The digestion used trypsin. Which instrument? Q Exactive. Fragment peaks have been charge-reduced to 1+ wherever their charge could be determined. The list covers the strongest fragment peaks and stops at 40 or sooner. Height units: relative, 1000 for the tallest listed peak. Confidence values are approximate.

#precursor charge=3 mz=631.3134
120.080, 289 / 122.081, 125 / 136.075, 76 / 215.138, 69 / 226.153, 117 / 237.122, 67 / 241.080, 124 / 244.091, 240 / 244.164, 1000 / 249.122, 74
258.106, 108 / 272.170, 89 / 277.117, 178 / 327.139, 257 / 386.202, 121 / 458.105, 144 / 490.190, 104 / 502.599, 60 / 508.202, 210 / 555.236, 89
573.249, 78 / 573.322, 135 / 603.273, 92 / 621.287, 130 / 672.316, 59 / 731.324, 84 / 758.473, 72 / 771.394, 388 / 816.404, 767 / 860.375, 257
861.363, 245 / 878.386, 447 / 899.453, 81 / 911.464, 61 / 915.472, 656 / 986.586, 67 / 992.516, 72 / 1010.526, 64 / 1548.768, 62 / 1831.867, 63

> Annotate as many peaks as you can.
244.164 = y2, 816.404 = y7, 915.472 = y8, 878.386 = b7, 860.375 = b7-18, 861.363 = b7-17, 244.091 = b2, 508.202 = b4, 573.322 = y5, 621.287 = b5, 226.153 = y2-18, 258.106 = internal QE, 490.190 = b4-18, 603.273 = b5-18, 731.324 = b6-18, 136.075 = imm(Y), 215.138 = internal TL

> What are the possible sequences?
{"QDTYIQEVVNETLDPK": 0.99}

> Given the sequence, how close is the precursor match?
Error -1.4 ppm vs. calculated m/z 631.3143.

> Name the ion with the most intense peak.
m/z 244.164 corresponds to y2, i.e. the last 2 residues (PK), charge 1+.